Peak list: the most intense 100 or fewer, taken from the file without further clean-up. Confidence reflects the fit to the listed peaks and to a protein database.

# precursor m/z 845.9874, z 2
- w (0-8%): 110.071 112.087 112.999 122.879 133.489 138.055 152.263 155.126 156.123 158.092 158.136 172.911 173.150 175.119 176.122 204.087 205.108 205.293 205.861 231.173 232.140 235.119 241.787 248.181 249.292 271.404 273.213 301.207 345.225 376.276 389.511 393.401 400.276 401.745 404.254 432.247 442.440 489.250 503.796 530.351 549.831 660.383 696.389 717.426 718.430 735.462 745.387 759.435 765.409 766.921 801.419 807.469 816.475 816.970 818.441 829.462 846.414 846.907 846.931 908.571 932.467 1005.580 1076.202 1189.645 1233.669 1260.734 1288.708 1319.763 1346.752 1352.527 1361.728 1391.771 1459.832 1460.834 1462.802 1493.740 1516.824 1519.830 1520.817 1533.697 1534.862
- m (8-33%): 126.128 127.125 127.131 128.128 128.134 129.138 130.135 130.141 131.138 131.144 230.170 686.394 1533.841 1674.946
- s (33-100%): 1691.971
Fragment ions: Imm-R-NH3 112.087 | reporter 126.128 | reporter 127.125 | reporter 127.131 | reporter 128.128 | reporter 128.134 | reporter 129.138 | reporter 130.135 | reporter 130.141 | reporter 131.138 | reporter 131.144 | y1-NH3 158.092 | y1 175.119 | y1 M+1 176.122 | cleaved tag 230.170 | cleaved tag M+1 231.173 | y2 232.140 | a1 273.213 | b1 301.207 | y3 345.225 | a2 404.254 | b2 432.247 | y6 686.394 | y7 801.419 | b5 1005.580 | b7 1233.669 | b8 1346.752 | b9 1459.832 | b9 M+1 1460.834
ID: (+229.16)-AMTK(+229.16)DNNLLGR (firm, 99%)
Molecular formula: C66[13C]8H129N19[15N]2O21S
Monoisotopic mass: 1689.9602 Da
Error: +0.0 ppm
Share of listed intensity explained: 46%
Cleavages seen: 8 of 10
Neutral mass: 1689.960 Da

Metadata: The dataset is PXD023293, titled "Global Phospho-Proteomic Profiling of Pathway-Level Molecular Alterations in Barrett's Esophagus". Species of origin: Homo sapiens. Sample details: material: esophageal biopsy; multiplexed: Barrett's esophagus, paired adjacent normal and non-Barrett's control biopsies. Proteolytic enzyme: trypsin. The measurements were made on Q Exactive HF-X. Where isotope peaks gave a fragment's charge, it was converted to its singly charged m/z.